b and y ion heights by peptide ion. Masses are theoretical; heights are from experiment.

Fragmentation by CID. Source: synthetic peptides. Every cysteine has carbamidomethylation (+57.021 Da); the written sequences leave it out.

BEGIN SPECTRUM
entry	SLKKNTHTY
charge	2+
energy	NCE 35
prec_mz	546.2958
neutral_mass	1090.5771
# mz|Rel. Int.|annotation
182.081|22|y1
201.123|9|b2
283.129|17|y2
318.143|1|y5(2+)
329.218|2|b3
336.706|2|b6(2+)
405.235|26|b7(2+)
420.188|7|y3
446.238|95|y7(2+)
455.759|100|b8(2+)
457.313|8|b4
502.780|7|y8(2+)
521.235|5|y4
571.356|2|b5
635.278|12|y5
672.404|6|b6
763.373|24|y6
809.463|23|b7
891.468|29|y7
910.510|6|b8
END SPECTRUM

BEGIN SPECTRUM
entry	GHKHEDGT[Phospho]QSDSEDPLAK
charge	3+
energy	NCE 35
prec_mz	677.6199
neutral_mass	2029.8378
# mz|Rel. Int.|annotation
195.088|4|b2
218.150|4|y2
230.624|1|b4(2+)
272.160|2|y5(2+)
323.183|9|b3
331.234|5|y3
352.659|7|b6(2+)
380.198|2|y7(2+)
381.170|5|b7(2+)
428.287|100|y4
437.711|3|y8(2+)
460.242|5|b4
471.677|3|b8(2+)
481.227|2|y9(2+)
535.706|17|b9(2+)
543.314|16|y5
545.257|8|y10(2+)
579.222|90|b10(2+)
589.284|21|b5
635.764|7|y11(2+)
636.736|31|b11(2+)
664.274|10|y12(2+)
704.311|9|b6
721.788|5|y13(2+)
744.773|36|b13(2+)
759.388|35|y7
761.333|7|b7
786.309|3|y14(2+)
802.286|50|b14(2+)
850.813|6|b15(2+)
854.839|19|y15(2+)
874.415|23|y8
907.355|7|b16(2+)
918.886|12|y16(2+)
942.347|16|b8
961.447|29|y9
987.415|3|y17(2+)
1070.405|7|b9
1089.506|6|y10
1157.437|10|b10
END SPECTRUM

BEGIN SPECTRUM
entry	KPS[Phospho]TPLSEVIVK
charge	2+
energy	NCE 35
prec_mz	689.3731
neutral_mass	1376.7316
# mz|Rel. Int.|annotation
226.155|63|b2
246.181|15|y2
352.673|1|b6(2+)
359.265|11|y3
393.153|2|b3
396.189|24|b7(2+)
442.776|12|y8(2+)
458.334|25|y4
460.710|10|b8(2+)
493.300|1|y9(2+)
494.201|6|b4
510.244|12|b9(2+)
566.786|22|b10(2+)
576.799|14|y10(2+)
587.376|15|y5
591.254|11|b5
616.320|10|b11(2+)
625.326|25|y11(2+)
674.408|8|y6
704.338|4|b6
787.492|6|y7
791.370|4|b7
884.545|70|y8
920.412|17|b8
985.593|51|y9
1019.481|30|b9
1132.565|27|b10
1152.591|100|y10
1231.633|23|b11
1249.644|5|y11
END SPECTRUM

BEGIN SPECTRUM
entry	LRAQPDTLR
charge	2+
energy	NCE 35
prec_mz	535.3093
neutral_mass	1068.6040
# mz|Rel. Int.|annotation
175.119|13|y1
235.148|1|b4(2+)
252.642|13|y4(2+)
270.192|7|b2
288.203|2|y2
341.230|6|b3
389.251|82|y3
391.711|4|b7(2+)
400.717|1|y7(2+)
448.253|4|b8(2+)
469.288|21|b4
478.767|8|y8(2+)
504.278|12|y4
566.341|2|b5
601.330|27|y5
681.368|100|b6
729.389|6|y6
782.416|10|b7
800.426|27|y7
895.500|19|b8
END SPECTRUM

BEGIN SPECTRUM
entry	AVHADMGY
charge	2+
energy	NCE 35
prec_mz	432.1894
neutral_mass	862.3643
# mz|Rel. Int.|annotation
182.081|55|y1
239.103|40|y2
308.172|3|b3
341.652|3|b7(2+)
370.143|7|y3
379.209|4|b4
396.671|2|y7(2+)
485.170|2|y4
494.236|11|b5
556.207|2|y5
625.276|56|b6
682.298|100|b7
693.266|2|y6
END SPECTRUM

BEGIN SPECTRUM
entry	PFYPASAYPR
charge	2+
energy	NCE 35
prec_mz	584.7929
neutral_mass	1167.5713
# mz|Rel. Int.|annotation
245.128|36|b2
272.172|3|y2
381.201|4|y7(2+)
408.192|44|b3
435.235|4|y3
462.732|25|y8(2+)
505.245|3|b4
506.272|4|y4
536.267|3|y9(2+)
576.282|27|b5
593.304|3|y5
663.314|2|b6
664.341|6|y6
734.351|1|b7
761.394|100|y7
897.414|2|b8
924.457|35|y8
1071.526|3|y9
END SPECTRUM

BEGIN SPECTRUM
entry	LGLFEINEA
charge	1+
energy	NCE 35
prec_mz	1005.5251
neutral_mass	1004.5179
# mz|Rel. Int.|annotation
333.140|1|y3
431.265|1|b4
446.225|3|y4
560.308|33|b5
575.267|6|y5
673.392|52|b6
722.336|10|y6
787.435|26|b7
835.420|4|y7
892.441|2|y8
916.477|100|b8
END SPECTRUM

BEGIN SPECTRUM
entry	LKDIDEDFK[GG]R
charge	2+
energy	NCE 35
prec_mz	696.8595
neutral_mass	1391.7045
# mz|Rel. Int.|annotation
242.186|13|b2
357.213|18|b3
357.687|2|b6(2+)
417.257|7|y2
462.215|1|y6(2+)
470.297|12|b4
518.757|1|y7(2+)
564.325|44|y3
576.270|4|y8(2+)
585.324|51|b5
640.318|57|y9(2+)
679.352|41|y4
714.367|5|b6
808.395|87|y5
829.394|23|b7
923.422|75|y6
976.462|3|b8
1036.506|35|y7
1151.533|100|y8
1218.600|8|b9
END SPECTRUM

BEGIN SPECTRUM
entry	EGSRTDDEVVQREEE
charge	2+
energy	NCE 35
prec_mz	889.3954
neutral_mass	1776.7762
# mz|Rel. Int.|annotation
430.204|4|b4
509.246|1|y8(2+)
531.252|3|b5
544.746|3|b10(2+)
562.247|7|y4
624.273|2|y10(2+)
646.279|54|b6
686.826|17|b12(2+)
690.305|9|y5
751.348|24|b13(2+)
752.847|6|y12(2+)
761.306|99|b7
789.374|10|y6
796.363|6|y13(2+)
815.869|77|b14(2+)
824.874|100|y14(2+)
989.417|9|b9
1017.485|89|y8
1088.485|12|b10
1132.512|48|y9
1216.544|7|b11
1247.539|5|y10
1348.586|6|y11
END SPECTRUM

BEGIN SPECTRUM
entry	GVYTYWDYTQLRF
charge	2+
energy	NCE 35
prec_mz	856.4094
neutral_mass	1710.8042
# mz|Rel. Int.|annotation
320.160|2|b3
322.187|9|y2
421.208|5|b4
435.271|11|y3
563.330|12|y4
564.777|3|y8(2+)
584.271|8|b5
646.309|1|y9(2+)
664.378|19|y5
696.833|2|y10(2+)
770.351|12|b6
773.870|100|b12(2+)
778.364|16|y11(2+)
827.441|20|y6
885.378|5|b7
942.468|25|y7
1048.441|10|b8
1128.547|58|y8
1149.489|7|b9
1277.547|8|b10
1291.611|13|y9
1390.631|15|b11
1392.658|7|y10
END SPECTRUM